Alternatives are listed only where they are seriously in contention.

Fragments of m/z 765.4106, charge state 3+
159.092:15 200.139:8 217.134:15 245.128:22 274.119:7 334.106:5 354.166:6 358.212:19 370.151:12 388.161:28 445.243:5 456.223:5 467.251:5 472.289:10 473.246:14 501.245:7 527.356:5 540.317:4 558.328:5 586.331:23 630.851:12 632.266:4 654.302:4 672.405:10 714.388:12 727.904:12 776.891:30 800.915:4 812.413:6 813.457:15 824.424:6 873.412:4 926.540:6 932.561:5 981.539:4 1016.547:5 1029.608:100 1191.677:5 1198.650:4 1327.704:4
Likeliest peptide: LSPFLIAPPS[+79.9663]PISHTEPLAVK - 0.90
Formula: C105H169N24O31P
Calculated monoisotopic mass: 2293.2123 Da
Error: -1.0 ppm
Explained intensity: 18%
Bonds covered: 7 of 20
Residues whose order the peaks leave open: L1-F4, P8-S10, P11-I12, S13-E16, P17-K21
Annotated peaks:
  445.243 b4
  527.356 y5
  540.317 b5-H2O
  558.328 b5
  630.851 y12-H3PO4^2
  727.904 y14-H3PO4^2
  776.891 y14^2
  812.413 y15^2
  981.539 y9
  1191.677 y11

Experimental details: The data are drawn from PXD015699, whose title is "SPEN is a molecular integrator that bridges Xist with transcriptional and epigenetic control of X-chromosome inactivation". The sample was prepared from Mus musculus. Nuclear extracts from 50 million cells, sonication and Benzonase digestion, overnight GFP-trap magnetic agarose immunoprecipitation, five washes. The sample: material: nuclear extract; extract: GFP-trap immunoprecipitate. Peptides were generated by digestion with trypsin. The fragmentation method was HCD, and the measurements were made on Q Exactive HF-X.